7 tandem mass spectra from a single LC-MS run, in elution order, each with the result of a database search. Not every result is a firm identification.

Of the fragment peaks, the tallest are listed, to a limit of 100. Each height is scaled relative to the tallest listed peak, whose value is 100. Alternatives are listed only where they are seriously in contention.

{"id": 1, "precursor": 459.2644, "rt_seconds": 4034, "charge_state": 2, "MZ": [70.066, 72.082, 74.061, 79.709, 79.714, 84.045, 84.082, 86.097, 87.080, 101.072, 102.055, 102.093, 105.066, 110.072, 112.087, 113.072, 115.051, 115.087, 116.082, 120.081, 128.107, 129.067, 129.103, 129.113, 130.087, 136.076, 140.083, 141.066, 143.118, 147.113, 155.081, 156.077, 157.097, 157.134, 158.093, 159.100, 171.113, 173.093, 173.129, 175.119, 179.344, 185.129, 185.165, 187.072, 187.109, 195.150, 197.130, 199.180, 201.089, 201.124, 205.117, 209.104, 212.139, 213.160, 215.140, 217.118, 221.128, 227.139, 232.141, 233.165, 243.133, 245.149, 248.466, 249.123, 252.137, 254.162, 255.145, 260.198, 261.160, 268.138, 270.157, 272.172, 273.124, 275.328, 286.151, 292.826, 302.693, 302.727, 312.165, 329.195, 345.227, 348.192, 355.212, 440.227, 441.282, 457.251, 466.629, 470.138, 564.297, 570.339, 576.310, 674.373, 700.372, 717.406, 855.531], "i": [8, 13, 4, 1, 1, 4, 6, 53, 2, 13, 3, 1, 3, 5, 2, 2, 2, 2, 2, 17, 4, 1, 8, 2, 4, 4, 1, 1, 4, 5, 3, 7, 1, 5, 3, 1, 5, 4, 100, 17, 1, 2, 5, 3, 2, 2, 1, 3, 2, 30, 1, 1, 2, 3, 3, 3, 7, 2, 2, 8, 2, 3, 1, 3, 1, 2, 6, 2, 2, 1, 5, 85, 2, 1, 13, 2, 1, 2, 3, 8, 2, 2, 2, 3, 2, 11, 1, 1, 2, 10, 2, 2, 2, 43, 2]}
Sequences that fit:
1. TVFLQGPR | secure, 99%
Annotation: 175.119 -> y1, 272.172 -> y2, 329.195 -> y3, 457.251 -> y4, 570.339 -> y5, 717.406 -> y6, 201.124 -> b2, 348.192 -> b3, 158.093 -> y1-NH3, 254.162 -> y2-H2O, 255.145 -> y2-NH3, 312.165 -> y3-NH3, 440.227 -> y4-NH3, 700.372 -> y6-NH3, 74.061 -> a1, 173.129 -> a2, 155.081 -> internal GP, 233.165 -> internal FL-CO, 261.160 -> internal FL, 70.066 -> immonium P, 72.082 -> immonium V, 84.045 -> immonium Q-NH3, 86.097 -> immonium L/I, 101.072 -> immonium Q, 112.087 -> immonium R-NH3, 120.081 -> immonium F, 129.113 -> immonium R

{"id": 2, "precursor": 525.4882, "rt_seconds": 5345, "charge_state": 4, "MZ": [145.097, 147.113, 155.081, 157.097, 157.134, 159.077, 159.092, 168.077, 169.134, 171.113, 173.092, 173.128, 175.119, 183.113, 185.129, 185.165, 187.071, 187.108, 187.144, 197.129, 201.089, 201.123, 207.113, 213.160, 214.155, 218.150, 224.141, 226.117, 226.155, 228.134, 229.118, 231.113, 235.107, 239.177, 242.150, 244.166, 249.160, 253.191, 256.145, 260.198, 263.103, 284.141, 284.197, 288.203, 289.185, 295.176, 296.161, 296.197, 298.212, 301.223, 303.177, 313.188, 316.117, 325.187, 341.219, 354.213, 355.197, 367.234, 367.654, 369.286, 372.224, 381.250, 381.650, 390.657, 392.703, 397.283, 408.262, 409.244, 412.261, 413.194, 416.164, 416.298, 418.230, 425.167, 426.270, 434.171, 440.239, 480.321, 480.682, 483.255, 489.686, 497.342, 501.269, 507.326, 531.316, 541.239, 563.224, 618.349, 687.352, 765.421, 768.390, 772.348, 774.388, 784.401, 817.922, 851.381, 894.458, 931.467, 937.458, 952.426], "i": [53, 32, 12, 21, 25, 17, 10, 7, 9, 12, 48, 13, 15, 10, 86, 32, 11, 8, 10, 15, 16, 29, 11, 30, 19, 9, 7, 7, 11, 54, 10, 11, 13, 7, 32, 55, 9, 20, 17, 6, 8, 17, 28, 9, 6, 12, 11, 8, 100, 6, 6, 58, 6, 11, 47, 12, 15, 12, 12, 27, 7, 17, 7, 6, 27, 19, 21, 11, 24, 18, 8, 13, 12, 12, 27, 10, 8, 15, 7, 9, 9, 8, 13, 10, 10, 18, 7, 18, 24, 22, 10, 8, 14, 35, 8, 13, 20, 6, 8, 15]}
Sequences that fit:
1. TAEN[Deamidated]GHFGHSEFPWEQPK | favoured, 80%
2. something else | outside chance, 20%
Annotation: 147.113 -> y1, 244.166 -> y2, 372.224 -> y3, 501.269 -> y4, 687.352 -> y5, 784.401 -> y6, 392.703 -> y6^2, 931.467 -> y7, 173.092 -> b2, 226.155 -> y2-H2O, 354.213 -> y3-H2O, 355.197 -> y3-NH3, 483.255 -> y4-H2O, 155.081 -> b2-H2O, 145.097 -> a2, 159.092 -> immonium W

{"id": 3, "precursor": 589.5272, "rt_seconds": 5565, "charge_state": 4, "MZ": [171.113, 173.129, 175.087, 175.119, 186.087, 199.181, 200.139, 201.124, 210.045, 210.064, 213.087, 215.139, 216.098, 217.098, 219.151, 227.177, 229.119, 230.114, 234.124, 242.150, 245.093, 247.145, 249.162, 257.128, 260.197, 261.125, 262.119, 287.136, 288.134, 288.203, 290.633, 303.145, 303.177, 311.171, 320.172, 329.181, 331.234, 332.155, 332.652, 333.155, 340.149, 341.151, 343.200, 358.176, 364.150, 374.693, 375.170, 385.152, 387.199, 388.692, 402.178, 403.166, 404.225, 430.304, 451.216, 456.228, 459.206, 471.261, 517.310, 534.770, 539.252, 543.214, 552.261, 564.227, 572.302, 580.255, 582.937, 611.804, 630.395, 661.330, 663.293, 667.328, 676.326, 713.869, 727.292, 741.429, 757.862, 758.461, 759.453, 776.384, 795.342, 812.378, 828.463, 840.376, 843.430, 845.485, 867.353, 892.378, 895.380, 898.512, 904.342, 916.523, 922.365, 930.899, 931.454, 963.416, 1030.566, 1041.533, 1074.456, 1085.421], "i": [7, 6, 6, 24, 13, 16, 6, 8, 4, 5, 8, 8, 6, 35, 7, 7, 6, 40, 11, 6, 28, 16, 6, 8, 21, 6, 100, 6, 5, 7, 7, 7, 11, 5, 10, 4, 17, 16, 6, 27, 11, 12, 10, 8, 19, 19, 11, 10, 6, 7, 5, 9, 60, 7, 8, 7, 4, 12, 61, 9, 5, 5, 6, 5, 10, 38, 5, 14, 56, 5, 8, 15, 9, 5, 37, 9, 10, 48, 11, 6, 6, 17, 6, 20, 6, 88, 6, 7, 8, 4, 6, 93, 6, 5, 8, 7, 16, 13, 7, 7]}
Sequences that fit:
1. YRMEM[Oxidation]LYEGPHDDEAAVAIK with an M+1 precursor | secure, 99%
Annotation: 260.197 -> y2, 331.234 -> y3, 430.304 -> y4, 534.770 -> y10^2, 611.804 -> y12^2, 676.326 -> y13^2, 757.862 -> y14^2, 320.172 -> b2, 451.216 -> b3, 580.255 -> b4, 290.633 -> b4^2, 727.292 -> b5, 364.150 -> b5^2, 840.376 -> b6, 667.328 -> y13-H2O^2, 303.145 -> b2-NH3, 663.293 -> b5-CH4SO, 552.261 -> a4, 812.378 -> a6

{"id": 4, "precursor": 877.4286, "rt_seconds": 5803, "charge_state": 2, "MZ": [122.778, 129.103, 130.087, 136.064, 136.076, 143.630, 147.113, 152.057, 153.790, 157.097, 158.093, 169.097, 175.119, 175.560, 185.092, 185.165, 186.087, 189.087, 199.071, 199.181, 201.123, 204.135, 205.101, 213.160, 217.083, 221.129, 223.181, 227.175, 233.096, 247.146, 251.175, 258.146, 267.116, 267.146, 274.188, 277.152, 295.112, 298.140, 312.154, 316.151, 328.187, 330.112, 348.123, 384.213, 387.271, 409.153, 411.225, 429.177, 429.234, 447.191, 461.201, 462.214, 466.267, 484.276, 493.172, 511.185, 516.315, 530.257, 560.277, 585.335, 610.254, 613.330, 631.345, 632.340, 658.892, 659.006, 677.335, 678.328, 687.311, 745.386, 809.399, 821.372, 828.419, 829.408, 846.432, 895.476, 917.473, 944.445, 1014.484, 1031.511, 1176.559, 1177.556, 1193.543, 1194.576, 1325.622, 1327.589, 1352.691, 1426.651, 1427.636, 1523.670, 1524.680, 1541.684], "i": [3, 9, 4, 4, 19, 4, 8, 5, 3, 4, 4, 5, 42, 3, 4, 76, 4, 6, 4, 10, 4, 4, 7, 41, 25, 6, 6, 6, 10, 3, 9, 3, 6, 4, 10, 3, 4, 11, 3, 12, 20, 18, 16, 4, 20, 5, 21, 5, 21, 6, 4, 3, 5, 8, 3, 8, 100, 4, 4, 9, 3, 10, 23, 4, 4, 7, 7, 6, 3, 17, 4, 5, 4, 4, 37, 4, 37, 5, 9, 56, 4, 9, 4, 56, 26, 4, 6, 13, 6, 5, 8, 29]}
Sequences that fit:
1. IVDTMYNATNN[Deamidated]ELVR | secure, 98%
Annotation: 175.119 -> y1, 274.188 -> y2, 387.271 -> y3, 516.315 -> y4, 631.345 -> y5, 745.386 -> y6, 846.432 -> y7, 917.473 -> y8, 1031.511 -> y9, 1194.576 -> y10, 1325.622 -> y11, 1426.651 -> y12, 1541.684 -> y13, 213.160 -> b2, 328.187 -> b3, 429.234 -> b4, 560.277 -> b5, 158.093 -> y1-NH3, 613.330 -> y5-H2O, 828.419 -> y7-H2O, 829.408 -> y7-NH3, 1014.484 -> y9-NH3, 1176.559 -> y10-H2O, 1177.556 -> y10-NH3, 1523.670 -> y13-H2O, 1524.680 -> y13-NH3, 411.225 -> b4-H2O, 185.165 -> a2, 186.087 -> internal NA, 189.087 -> internal DT-CO, 199.071 -> internal DT-H2O, 205.101 -> internal TM-CO, 217.083 -> internal DT, 233.096 -> internal TM, 267.116 -> internal MY-CO, 295.112 -> internal MY, 298.140 -> internal VDT-H2O, 316.151 -> internal VDT, 330.112 -> internal DTM-H2O, 348.123 -> internal DTM, 409.153 -> internal MYN, 447.191 -> internal VDTM, 511.185 -> internal DTMY, 136.076 -> immonium Y

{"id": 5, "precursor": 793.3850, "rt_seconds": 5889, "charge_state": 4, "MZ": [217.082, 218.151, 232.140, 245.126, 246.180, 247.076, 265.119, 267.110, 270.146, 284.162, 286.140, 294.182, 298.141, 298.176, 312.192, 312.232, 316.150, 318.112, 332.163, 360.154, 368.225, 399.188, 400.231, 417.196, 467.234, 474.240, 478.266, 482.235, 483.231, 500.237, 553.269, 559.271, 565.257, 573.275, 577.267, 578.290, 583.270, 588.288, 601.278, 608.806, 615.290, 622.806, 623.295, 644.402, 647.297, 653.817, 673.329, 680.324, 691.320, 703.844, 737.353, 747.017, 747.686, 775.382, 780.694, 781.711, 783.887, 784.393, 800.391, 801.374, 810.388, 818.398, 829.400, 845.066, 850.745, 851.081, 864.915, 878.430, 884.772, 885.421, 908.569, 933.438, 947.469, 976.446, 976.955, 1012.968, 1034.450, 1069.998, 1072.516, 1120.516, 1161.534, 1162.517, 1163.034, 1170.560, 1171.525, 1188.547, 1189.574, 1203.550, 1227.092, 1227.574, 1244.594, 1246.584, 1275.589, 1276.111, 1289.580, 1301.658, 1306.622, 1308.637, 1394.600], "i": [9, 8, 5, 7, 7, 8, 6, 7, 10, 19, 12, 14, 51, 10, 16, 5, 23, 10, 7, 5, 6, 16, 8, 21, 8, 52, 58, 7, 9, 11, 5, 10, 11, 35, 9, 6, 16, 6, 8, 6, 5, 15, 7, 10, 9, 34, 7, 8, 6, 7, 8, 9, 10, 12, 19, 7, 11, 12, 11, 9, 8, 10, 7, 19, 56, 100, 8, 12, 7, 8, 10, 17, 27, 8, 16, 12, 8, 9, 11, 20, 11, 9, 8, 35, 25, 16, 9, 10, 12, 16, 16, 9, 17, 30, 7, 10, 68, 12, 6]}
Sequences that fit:
1. DSLTTTPITTNASHEGHVPFDVRDC[Carbamidomethyl]GNVK with an M+2 precursor | probable, 85%
2. DSLTTTPITTN[Deamidated]ASHEGHVPFDVRDC[Carbamidomethyl]GNVK with an M+1 precursor | outside chance, 15%
Annotation under the best match: 246.180 -> y2, 577.267 -> y5, 947.469 -> y8, 474.240 -> y8^2, 1306.622 -> y11, 653.817 -> y11^2, 800.391 -> y14^2, 864.915 -> y15^2, 933.438 -> y16^2, 976.955 -> y17^2, 747.017 -> y20^3, 1170.560 -> y21^2, 780.694 -> y21^3, 1227.092 -> y22^2, 818.398 -> y22^3, 1275.589 -> y23^2, 850.745 -> y23^3, 316.150 -> b3, 417.196 -> b4, 1289.580 -> y11-NH3, 1161.534 -> y21-H2O^2, 298.141 -> b3-H2O, 399.188 -> b4-H2O, 500.237 -> b5-H2O, 601.278 -> b6-H2O, 294.182 -> internal TPI-H2O, 312.192 -> internal TPI, 360.154 -> internal PFD, 851.081 -> y23^3 13C

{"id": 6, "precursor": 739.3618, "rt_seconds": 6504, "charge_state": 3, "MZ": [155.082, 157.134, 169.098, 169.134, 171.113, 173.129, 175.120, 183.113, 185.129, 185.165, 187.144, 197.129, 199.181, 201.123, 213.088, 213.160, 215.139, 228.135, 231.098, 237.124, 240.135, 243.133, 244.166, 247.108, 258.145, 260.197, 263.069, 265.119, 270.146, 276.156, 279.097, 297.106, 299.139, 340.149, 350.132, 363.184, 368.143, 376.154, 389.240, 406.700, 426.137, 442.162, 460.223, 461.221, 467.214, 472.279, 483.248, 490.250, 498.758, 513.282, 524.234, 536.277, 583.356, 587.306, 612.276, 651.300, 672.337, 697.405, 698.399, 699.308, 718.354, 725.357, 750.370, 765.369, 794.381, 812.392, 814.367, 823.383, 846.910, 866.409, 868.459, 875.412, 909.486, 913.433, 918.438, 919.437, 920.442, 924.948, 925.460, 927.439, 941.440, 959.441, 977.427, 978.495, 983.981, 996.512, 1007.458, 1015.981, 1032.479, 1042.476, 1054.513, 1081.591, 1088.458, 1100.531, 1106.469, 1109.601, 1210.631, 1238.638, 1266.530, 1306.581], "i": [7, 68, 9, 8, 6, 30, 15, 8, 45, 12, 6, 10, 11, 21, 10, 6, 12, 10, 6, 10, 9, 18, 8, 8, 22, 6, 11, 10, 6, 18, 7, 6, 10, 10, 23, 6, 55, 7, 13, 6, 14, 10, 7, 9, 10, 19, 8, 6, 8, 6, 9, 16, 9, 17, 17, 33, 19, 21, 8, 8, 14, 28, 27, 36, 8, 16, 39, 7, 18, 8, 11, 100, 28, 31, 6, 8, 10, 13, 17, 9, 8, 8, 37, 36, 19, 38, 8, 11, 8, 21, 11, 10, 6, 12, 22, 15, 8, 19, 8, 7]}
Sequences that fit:
1. ALIERNPDSLEYYDM[Oxidation]LEK with an M+1 precursor | secure, 99%
Annotation: 276.156 -> y2, 389.240 -> y3, 536.277 -> y4, 651.300 -> y5, 814.367 -> y6, 977.427 -> y7, 1106.469 -> y8, 1306.581 -> y10, 959.441 -> y15^2, 1015.981 -> y16^2, 185.129 -> b2, 583.356 -> b5, 697.405 -> b6, 909.486 -> b8, 996.512 -> b9, 498.758 -> b9^2, 1109.601 -> b10, 1238.638 -> b11, 258.145 -> y2-H2O, 472.279 -> y4-CH4SO, 587.306 -> y5-CH4SO, 750.370 -> y6-CH4SO, 913.433 -> y7-CH4SO, 1042.476 -> y8-CH4SO, 1088.458 -> y8-H2O, 927.439 -> y15-CH4SO^2, 983.981 -> y16-CH4SO^2, 1007.458 -> y16-NH3^2, 978.495 -> b9-H2O, 490.250 -> b9-NH3^2, 157.134 -> a2, 376.154 -> internal DM[Oxidation]L, 426.137 -> internal YDM[Oxidation], 442.162 -> internal YYD, 513.282 -> internal IERN

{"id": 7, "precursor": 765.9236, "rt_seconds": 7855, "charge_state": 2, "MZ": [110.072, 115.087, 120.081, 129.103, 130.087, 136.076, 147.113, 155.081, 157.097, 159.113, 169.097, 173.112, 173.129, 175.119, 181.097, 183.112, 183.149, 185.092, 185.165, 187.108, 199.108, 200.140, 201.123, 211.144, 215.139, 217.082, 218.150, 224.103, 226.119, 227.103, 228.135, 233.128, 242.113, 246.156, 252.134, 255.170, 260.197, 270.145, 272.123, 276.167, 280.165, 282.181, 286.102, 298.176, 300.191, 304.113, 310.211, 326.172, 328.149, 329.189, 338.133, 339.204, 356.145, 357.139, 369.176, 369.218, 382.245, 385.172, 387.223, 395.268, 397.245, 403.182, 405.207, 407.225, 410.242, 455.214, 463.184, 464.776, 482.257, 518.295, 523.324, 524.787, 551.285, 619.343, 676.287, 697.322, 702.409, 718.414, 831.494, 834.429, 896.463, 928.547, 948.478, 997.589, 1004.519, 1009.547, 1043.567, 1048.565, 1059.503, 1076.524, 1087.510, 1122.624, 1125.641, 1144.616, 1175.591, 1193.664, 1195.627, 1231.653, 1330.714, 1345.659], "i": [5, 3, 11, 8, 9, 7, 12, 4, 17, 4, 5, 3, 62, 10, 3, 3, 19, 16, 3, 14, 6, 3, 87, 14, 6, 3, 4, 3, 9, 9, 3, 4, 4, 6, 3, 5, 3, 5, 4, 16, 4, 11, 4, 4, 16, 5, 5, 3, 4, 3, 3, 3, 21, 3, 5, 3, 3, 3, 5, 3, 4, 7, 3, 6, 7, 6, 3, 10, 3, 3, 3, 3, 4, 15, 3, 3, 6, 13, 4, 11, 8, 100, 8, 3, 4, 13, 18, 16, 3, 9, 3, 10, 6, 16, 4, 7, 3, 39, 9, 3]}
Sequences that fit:
1. SLVSTDPIVTLETR | secure, 99%
Annotation: 175.119 -> y1, 276.167 -> y2, 405.207 -> y3, 518.295 -> y4, 619.343 -> y5, 718.414 -> y6, 831.494 -> y7, 928.547 -> y8, 464.776 -> y8^2, 1043.567 -> y9, 1144.616 -> y10, 1231.653 -> y11, 1330.714 -> y12, 201.123 -> b2, 300.191 -> b3, 387.223 -> b4, 183.112 -> b2-H2O, 282.181 -> b3-H2O, 369.218 -> b4-H2O, 173.129 -> a2, 159.113 -> internal VS-CO, 169.097 -> internal VS-H2O, 183.149 -> internal PI-CO, 187.108 -> internal VS, 211.144 -> internal PI, 215.139 -> internal TL, 217.082 -> internal TD, 286.102 -> internal STD-H2O, 304.113 -> internal STD, 310.211 -> internal PIV, 326.172 -> internal DPI, 403.182 -> internal VSTD

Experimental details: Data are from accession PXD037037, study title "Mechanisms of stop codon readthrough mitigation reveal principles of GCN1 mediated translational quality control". The study covers Caenorhabditis elegans and Homo sapiens. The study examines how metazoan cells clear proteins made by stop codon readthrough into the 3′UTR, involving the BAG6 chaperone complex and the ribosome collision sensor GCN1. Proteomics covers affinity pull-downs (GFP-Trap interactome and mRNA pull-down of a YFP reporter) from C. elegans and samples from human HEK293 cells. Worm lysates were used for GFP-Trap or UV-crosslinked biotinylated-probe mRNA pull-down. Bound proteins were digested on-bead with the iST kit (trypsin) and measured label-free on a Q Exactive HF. The enzyme used for digestion was trypsin. Fragmentation: HCD; instrument: Q Exactive HF.